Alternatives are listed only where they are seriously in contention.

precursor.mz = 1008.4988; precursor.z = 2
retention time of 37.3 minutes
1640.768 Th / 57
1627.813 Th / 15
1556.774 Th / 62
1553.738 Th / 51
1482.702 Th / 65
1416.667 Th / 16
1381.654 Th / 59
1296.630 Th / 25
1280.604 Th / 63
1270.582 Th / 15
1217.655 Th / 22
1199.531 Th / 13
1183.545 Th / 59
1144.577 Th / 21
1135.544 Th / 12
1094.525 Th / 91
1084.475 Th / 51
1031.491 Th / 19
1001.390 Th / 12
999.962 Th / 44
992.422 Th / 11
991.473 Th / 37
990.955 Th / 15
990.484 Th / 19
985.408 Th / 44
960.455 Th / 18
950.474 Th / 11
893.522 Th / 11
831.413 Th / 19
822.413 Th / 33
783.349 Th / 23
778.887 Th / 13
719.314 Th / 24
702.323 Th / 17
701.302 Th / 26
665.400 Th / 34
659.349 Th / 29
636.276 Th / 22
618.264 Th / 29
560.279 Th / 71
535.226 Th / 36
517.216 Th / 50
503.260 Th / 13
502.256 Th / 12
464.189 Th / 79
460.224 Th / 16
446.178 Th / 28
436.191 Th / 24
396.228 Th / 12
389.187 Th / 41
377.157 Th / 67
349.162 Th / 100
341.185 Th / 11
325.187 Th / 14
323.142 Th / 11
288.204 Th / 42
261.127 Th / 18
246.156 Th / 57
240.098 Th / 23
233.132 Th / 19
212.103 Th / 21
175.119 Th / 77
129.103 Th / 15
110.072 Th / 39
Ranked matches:
1. M[Oxidation]LQAPESVLAEHYQDLR (secure)
Modifications: oxidation on M1
Molecular formula: C87H138N24O29S
Monoisotopic mass: 2014.9782 Da
Precursor error: +2.4 ppm
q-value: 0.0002
Neutral mass: 2014.983 Da
Residues whose order the peaks leave open: M1-L2, P5-V8, H12-D15
Annotation:
  175.12 y1
  1556.77 y13
  288.20 y2
  389.19 b3
  110.07 H immonium
  1144.58 y9
  831.41 y6
  1031.49 y8
  233.13 a2
  261.13 b2
  960.46 y7
  460.22 b4
  1627.81 y14
  325.19 b3-CH4SO
  778.89 y13++
  396.23 b4-CH4SO

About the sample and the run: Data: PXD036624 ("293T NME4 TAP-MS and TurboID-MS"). The sample was prepared from Homo sapiens. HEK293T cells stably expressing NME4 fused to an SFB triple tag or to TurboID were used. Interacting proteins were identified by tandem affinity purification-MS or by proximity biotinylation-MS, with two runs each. Sample details: strain: HEK293T; material: cells; treatment: bait: NME4. Cleaved with trypsin. Instrument and fragmentation method: Q Exactive HF, HCD.